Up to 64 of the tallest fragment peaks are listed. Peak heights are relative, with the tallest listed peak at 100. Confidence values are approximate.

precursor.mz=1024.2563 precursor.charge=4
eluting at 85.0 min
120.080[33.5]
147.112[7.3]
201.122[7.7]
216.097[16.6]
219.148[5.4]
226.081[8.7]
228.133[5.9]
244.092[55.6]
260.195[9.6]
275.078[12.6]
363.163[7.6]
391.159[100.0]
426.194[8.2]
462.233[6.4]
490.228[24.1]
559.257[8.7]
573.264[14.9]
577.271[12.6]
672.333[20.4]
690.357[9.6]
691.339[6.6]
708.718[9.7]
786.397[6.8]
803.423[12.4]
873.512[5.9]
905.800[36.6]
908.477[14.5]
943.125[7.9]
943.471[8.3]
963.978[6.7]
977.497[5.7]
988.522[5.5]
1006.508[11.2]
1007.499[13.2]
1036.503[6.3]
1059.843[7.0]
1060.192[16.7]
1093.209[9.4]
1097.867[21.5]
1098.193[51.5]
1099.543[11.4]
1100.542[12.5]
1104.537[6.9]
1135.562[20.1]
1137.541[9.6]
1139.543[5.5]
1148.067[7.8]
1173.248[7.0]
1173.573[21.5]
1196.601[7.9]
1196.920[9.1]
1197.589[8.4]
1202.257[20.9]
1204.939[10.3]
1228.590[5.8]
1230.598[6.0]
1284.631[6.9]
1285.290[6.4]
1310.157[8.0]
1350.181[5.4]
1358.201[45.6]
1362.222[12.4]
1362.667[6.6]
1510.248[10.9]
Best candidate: NEFVSLINC[Carbamidomethyl]SSQPPLISHGIGKDVESC[Carbamidomethyl]HDMAALNILK
Posterior probability: 90%
Elemental formula: C176H285N49O57S3; Theoretical neutral mass: 4093.0071 Da; Protein: Double-stranded RNA-binding protein Staufen homolog 1 (STAU1, O95793); Taxon: Homo sapiens; Measured neutral mass: 4092.996 Da; Stretches of unproven order: N1-E2, S11-Q12, P13-I16, H18-G19, I20-D29, M30-I35
Assignments: 147.112 -> y1+ +K, 260.195 -> y2+ +L, 873.512 -> y8+, 1007.499 -> y18++, 1104.537 -> y20++ +HG, 1148.067 -> y21++ +S, 1358.201 -> y25++, 905.800 -> y25+++, 977.497 -> y27+++ +SQ, 1006.508 -> y28+++ +S, 1059.843 -> y29+++ +C[Carbamidomethyl], 1097.867 -> y30+++ +N, 1135.562 -> y31+++ +I, 1173.248 -> y32+++ +L, 1202.257 -> y33+++ +S, 244.092 -> b2+ +NE, 391.159 -> b3+ +F, 490.228 -> b4+ +V, 577.271 -> b5+ +S, 690.357 -> b6+ +L, 803.423 -> b7+ +I, 1139.543 -> y21-NH3++, 226.081 -> b2-H2O+, 559.257 -> b5-H2O+, 672.333 -> b6-H2O+, 786.397 -> b7-NH3+, 216.097 -> a2+, 363.163 -> a3+, 462.233 -> a4+, 201.122 -> int. SL, 228.133 -> int. IN, 275.078 -> int. NC[Carbamidomethyl], 120.080 -> immonium F, 1098.193 -> y30+++ M+1, 1173.573 -> y32+++ M+1

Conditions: Sample organism: Homo sapiens. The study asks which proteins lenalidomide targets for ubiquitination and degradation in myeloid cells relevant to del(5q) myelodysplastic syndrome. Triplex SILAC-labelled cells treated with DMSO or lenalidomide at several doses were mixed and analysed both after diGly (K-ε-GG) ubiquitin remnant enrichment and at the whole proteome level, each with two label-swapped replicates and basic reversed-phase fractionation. Protease: trypsin. Fragment ions were generated by HCD.